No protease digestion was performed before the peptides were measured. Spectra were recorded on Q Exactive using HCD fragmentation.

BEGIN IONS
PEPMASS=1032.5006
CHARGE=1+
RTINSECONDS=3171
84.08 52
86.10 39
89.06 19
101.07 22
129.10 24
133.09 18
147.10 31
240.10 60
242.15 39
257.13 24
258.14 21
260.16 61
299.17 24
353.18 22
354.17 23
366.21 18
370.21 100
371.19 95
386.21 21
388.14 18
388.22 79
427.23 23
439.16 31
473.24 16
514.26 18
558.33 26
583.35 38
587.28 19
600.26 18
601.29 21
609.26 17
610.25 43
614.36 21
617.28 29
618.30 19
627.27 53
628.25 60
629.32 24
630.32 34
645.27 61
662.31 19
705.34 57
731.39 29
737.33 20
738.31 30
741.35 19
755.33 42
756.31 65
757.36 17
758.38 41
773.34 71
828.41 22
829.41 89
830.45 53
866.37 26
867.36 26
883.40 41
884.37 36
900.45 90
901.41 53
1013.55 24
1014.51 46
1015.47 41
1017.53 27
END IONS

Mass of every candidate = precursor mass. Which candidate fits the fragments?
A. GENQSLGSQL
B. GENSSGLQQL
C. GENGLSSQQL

B, peptide GENSSGLQQL.

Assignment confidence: 99%
Identified fragments: 86.10 (immonium L/I) | 101.07 (immonium Q) | 242.15 (y2-18) | 258.14 (internal SGL) | 260.16 (y2) | 299.17 (internal GLQ) | 370.21 (y3-18) | 386.21 (internal SGLQ) | 388.14 (b4) | 388.22 (y3) | 427.23 (internal GLQQ) | 558.33 (y5) | 627.27 (b7-18) | 628.25 (b7-17) | 645.27 (b7) | 755.33 (b8-18) | 756.31 (b8-17) | 773.34 (b8) | 828.41 (y8-18) | 829.41 (y8-17) | 883.40 (b9-18) | 884.37 (b9-17) | 901.41 (b9) | 1014.51 (parent-18) | 1015.47 (parent-17)